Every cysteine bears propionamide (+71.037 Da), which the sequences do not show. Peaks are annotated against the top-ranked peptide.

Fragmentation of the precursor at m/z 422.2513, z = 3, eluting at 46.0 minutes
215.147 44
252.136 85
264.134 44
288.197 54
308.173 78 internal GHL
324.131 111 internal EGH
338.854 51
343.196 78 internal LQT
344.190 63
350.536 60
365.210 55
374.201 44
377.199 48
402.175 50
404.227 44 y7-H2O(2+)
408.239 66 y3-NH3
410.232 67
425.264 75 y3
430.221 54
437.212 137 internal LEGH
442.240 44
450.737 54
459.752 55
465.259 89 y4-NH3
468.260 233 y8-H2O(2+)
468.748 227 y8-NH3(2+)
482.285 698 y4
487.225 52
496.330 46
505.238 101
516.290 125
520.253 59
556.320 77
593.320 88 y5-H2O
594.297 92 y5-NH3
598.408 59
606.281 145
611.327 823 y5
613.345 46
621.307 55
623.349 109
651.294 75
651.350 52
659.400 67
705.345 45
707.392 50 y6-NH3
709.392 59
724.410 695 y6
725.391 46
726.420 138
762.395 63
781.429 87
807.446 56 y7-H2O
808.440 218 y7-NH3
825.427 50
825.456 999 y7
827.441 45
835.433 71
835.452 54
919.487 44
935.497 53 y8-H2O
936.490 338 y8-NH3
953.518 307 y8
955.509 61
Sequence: VVLQTLEGHLR, probability 0.99
Mods: none
Cleavages seen: 6 of 10
Species: Homo sapiens
Observed mass: 1263.732 Da
Stretches of unproven order: V1-L3, H9-R11

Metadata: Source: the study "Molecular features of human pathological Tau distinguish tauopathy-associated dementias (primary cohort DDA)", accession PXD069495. Biological source: Homo sapiens. Sample conditions: material: cerebral cortex; clinical group: chronic traumatic encephalopathy; extract: sarkosyl-insoluble fraction. Protein digestion was performed with trypsin. These spectra were measured on timsTOF Pro.